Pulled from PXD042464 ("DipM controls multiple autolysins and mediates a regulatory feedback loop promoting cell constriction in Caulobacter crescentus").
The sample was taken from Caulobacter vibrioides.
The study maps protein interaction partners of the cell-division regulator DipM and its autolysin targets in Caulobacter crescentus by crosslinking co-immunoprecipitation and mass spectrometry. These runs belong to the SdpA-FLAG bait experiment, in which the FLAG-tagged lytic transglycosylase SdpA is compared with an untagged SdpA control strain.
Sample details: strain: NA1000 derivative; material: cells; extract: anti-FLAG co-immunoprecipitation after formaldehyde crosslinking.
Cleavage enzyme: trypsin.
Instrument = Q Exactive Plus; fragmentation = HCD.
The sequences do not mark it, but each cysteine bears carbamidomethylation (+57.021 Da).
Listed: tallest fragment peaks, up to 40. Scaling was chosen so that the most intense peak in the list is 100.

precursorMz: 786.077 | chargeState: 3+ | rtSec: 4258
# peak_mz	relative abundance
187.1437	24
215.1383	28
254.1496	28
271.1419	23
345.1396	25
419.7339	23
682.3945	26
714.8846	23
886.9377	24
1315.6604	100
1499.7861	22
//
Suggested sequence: LTGVNVSDAAIFDELEHAVVTR
Reliability: 90%
Not ruled out: nothing close
Modified residues: none | Share of listed intensity explained: 87% | Backbone bonds with an ion: 6 of 21 | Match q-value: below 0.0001 | Protein's organism: Caulobacter vibrioides
Peak labels:
a2: 187.1437
b2: 215.1383
b3-18: 254.1496
int(SDAA): 345.1396
y6: 682.3945
y12^2: 714.8846
y16^2: 886.9377
y11: 1315.6604
y13: 1499.7861